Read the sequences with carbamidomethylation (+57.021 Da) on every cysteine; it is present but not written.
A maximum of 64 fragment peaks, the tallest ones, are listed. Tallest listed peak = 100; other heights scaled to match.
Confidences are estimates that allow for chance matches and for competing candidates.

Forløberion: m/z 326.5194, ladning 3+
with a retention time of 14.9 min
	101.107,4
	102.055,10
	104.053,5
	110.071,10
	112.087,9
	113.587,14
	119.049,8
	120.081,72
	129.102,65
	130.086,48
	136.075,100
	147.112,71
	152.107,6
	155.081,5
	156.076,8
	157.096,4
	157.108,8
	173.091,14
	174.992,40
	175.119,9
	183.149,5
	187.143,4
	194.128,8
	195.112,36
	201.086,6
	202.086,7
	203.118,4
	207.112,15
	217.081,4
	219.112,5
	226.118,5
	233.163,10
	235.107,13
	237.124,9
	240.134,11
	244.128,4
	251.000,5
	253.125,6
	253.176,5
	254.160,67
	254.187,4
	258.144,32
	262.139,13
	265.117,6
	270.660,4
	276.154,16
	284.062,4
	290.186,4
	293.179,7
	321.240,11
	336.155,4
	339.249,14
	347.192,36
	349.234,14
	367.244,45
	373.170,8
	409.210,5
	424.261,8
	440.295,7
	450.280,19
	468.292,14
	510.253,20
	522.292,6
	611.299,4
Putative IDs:
1. RPLTYAEK, 99%
PTMs: none
Molecular formula: C44H72N12O13
Precursor mass error: +2.2 ppm
Explained intensity: 64%
Cleavages seen: 6 of 7
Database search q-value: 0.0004
From protein: Aconitate hydratase, mitochondrial (DASC09_030410, A0AAV5QMB7)
Protein positions: 62-69
Observed mass: 976.536 Da
Stretches of unproven order: R1-P2
Interpreted peaks:
101.11 → immonium K
102.06 → immonium E
112.09 → immonium R-NH3
129.10 → y1-H2O
130.09 → y1-NH3
136.08 → immonium Y
147.11 → y1
173.09 → internal-AE-CO
175.12 → b3-H2O(2+)
201.09 → internal-AE
207.11 → internal-YA-CO
235.11 → internal-YA
237.12 → internal-TY-CO
254.16 → b2
258.14 → y2-H2O
265.12 → internal-TY
276.15 → y2
336.16 → internal-TYA
339.25 → a3
347.19 → y3
349.23 → b3-H2O
367.24 → b3
440.30 → a4
450.28 → b4-H2O
468.29 → b4
510.25 → y4
611.30 → y5

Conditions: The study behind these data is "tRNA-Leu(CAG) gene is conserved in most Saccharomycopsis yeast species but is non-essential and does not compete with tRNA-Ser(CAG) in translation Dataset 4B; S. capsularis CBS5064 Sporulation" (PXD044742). The biological material was derived from Saccharomycopsis capsularis. Conditions of this sample: strain: CBS 5064; material: cells; treatment: sporulation conditions; medium: YM agar; time: 24 days at 25 °C. Enzyme used for proteolysis: trypsin. Instrument: Q Exactive; fragmentation: HCD.